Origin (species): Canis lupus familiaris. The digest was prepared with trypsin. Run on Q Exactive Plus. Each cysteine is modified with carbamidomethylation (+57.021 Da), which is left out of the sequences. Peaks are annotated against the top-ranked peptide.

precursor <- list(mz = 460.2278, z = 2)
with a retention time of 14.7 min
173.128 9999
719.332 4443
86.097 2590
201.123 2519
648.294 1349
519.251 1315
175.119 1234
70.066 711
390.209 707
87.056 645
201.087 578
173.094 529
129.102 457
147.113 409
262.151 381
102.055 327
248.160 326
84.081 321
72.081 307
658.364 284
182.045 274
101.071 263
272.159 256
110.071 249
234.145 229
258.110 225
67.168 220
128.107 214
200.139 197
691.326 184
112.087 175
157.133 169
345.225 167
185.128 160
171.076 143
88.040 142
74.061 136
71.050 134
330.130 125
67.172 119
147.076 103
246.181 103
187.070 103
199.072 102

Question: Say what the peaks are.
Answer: {"175.119": "y1", "262.151": "y2", "390.209": "y3", "519.251": "y4", "648.294": "y5", "719.332": "y6", "201.123": "b2", "272.159": "b3", "173.128": "a2", "157.133": "int(LA-CO)", "173.094": "int(AE-CO)", "185.128": "int(LA)", "201.087": "int(AE)", "258.110": "int(EQ)", "330.130": "int(AEE)", "86.097": "Imm-L/I", "101.071": "Imm-Q", "102.055": "Imm-E", "112.087": "Imm-R-NH3"}

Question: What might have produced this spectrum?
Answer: SLAEEQSR, 99%

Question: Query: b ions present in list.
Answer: b2 and b3.

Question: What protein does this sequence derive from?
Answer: Extracellular matrix protein 2 (ECM2, A0A8C0PV53), residues 240 to 247 (not unique: other genes encoding it, 1).

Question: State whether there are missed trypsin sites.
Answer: Zero.

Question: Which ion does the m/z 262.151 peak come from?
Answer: That's y2 at m/z 262.151, in other words the last 2 residues (SR), charge 1+.